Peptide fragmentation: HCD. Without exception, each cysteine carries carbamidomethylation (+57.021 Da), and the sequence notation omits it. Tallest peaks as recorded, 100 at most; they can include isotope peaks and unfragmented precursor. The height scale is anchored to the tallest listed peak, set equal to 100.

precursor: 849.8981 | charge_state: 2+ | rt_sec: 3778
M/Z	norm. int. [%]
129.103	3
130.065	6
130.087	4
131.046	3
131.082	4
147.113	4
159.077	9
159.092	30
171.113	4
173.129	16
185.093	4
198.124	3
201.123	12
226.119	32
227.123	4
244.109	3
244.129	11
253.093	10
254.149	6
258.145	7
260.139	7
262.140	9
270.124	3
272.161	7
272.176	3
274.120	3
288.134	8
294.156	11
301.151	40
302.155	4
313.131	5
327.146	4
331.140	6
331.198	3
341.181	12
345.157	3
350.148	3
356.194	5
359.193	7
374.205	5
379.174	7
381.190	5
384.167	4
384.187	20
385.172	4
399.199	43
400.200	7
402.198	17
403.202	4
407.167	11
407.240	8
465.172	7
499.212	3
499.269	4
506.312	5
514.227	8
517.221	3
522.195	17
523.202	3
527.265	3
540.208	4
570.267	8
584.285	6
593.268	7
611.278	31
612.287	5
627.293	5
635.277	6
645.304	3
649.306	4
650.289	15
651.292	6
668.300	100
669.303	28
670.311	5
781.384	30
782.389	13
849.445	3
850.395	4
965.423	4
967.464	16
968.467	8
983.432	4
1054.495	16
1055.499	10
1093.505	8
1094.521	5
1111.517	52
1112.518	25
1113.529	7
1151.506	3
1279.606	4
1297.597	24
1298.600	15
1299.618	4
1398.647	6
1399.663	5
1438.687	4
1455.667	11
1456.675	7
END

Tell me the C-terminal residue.
Lysine (K)

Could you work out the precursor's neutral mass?
(m/z − 1.00728) × 2 = 1697.782 Da.

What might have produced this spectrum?
- [Carbamyl]-SLGTWGSWIGPDHDK (99%)

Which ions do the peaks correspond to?
147.113 (y1+ +K) | 262.140 (y2+ +D) | 399.199 (y3+ +H) | 514.227 (y4+ +D) | 611.278 (y5+ +P) | 668.300 (y6+ +G) | 781.384 (y7+ +I) | 967.464 (y8+ +W) | 1054.495 (y9+ +S) | 1111.517 (y10+ +G) | 1297.597 (y11+ +W) | 649.306 (y11++) | 1398.647 (y12+ +T) | 1455.667 (y13+ +G) | 131.046 (b1+ +[Carbamyl]-S) | 244.129 (b2+ +L) | 301.151 (b3+ +G) | 402.198 (b4+ +T) | 645.304 (b6+ +WG) | 129.103 (y1-H2O+) | 130.087 (y1-NH3+) | 381.190 (y3-H2O+) | 593.268 (y5-H2O+) | 650.289 (y6-H2O+) | 1093.505 (y10-H2O+) | 226.119 (b2-H2O+) | 384.187 (b4-H2O+) | 570.267 (b5-H2O+) | 627.293 (b6-H2O+) | 374.205 (a4+) | 131.082 (int. GT-CO) | 159.077 (int. GT) | 171.113 (int. LG) | 244.109 (int. WG) | 253.093 (int. DH) | 254.149 (int. LGT-H2O) | 260.139 (int. TW-CO) | 270.124 (int. TW-H2O) | 272.161 (int. LGT) | 274.120 (int. SW) | 288.134 (int. TW) | 313.131 (int. WGS-H2O) | 327.146 (int. GTW-H2O) | 331.140 (int. WGS) | 345.157 (int. GTW) | 350.148 (int. PDH) | 407.167 (int. GPDH) | 465.172 (int. PDHD) | 517.221 (int. WGSW) | 159.092 (imm. W) | 227.123 (b2-H2O+ isotope) | 302.155 (b3+ isotope) | 400.200 (y3+ isotope) | 403.202 (b4+ isotope) | 651.292 (y6-H2O+ isotope) | 669.303 (y6+ isotope) | 670.311 (y6+ 2nd isotope) | 782.389 (y7+ isotope) | 968.467 (y8+ isotope) | 1055.499 (y9+ isotope) | 1112.518 (y10+ isotope) | 1113.529 (y10+ 2nd isotope) | 1298.600 (y11+ isotope) | 1399.663 (y12+ isotope) | 1456.675 (y13+ isotope)

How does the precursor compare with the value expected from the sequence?
The expected m/z is 849.8972, making the error +1.1 ppm.